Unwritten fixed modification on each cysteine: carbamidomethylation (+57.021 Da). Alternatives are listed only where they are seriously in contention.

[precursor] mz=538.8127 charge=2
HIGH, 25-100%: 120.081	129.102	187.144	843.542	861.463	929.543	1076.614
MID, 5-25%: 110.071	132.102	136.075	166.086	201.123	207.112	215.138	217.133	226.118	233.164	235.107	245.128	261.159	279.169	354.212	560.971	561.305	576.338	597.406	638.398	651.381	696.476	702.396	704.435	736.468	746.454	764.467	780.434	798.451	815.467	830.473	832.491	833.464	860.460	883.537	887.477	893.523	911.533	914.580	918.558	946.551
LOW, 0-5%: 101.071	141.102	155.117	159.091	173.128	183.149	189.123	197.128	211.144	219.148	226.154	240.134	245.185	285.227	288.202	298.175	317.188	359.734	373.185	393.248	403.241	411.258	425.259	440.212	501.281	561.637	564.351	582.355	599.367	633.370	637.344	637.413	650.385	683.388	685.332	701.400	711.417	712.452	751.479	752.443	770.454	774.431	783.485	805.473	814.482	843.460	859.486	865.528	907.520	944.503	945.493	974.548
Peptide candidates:
1. FPQKPLSLF (0.99)
Calculated mass: 1075.6066 Da; Share of listed intensity explained: 41%; Cleavages seen: 7 of 8; Neutral mass: 1075.611 Da; Order taken from the database: P5-L6
Ion assignments: 166.086: y1, 279.169: y2, 576.338: y5, 704.435: y6, 832.491: y7, 929.543: y8, 245.128: b2, 373.185: b3, 501.281: b4, 711.417: b6, 798.451: b7, 911.533: b8, 261.159: y2-H2O, 814.482: y7-H2O, 815.467: y7-NH3, 780.434: b7-H2O, 893.523: b8-H2O, 217.133: a2, 770.454: a7, 883.537: a8, 1076.614: parent, 298.175: internal PLS, 354.212: internal PQK, 411.258: internal PLSL, 564.351: internal PQKPL, 651.381: internal PQKPLS, 101.071: imm Q, 120.081: imm F

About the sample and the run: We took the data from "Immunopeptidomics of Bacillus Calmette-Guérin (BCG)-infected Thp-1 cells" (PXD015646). The sample: organism: Homo sapiens infected with Mycobacterium bovis BCG; strain: THP-1; material: macrophage-like cells (PMA-differentiated); treatment: infection with BCG-GFP; extract: HLA class I-bound peptides (W6/32 immunoprecipitation); fraction: pooled even HPLC fractions. Measurement was carried out with no protease digestion. These spectra were measured on Orbitrap Fusion Lumos.